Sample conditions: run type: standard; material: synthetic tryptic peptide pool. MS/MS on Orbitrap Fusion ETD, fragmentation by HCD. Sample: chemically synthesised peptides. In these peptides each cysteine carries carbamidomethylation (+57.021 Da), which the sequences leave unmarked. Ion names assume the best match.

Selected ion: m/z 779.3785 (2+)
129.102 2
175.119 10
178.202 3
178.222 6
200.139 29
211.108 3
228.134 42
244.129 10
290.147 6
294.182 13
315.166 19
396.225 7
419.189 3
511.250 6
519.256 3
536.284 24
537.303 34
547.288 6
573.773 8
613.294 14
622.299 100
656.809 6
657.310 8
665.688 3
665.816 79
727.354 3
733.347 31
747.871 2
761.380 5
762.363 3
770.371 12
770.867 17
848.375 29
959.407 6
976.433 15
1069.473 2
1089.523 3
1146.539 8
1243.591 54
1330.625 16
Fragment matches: y1 +R = 175.12, y2 +D = 290.15, y3 +E = 419.19, y4 +K = 547.29, y6 +GE = 733.35, y7 +N[Deamidated] = 848.38, y8 +Q = 976.43, y9 +L = 1089.52, y10 +G = 1146.54, y10++ = 573.77, y11 +P = 1243.59, y11++ = 622.30, y12 +S = 1330.63, y12++ = 665.82, b2 +NI = 228.13, b3 +S = 315.17, y8-NH3 = 959.41, y11-H2O++ = 613.29, y12-H2O++ = 656.81, b2-NH3 = 211.11, a2 = 200.14, precursor-H2O++ = 770.37, precursor-NH3++ = 770.87, internal PGLQ = 396.23, internal PGLQN[Deamidated] = 511.25, y12-H2O++ isotope = 657.31
First choice: NISPGLQN[Deamidated]GEKEDR (99%)
Modified residues: deamidation on N8 | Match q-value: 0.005 | Precursor neutral mass: 1556.742 Da | Order not fixed by the main ion series: N1-I2, G9-E10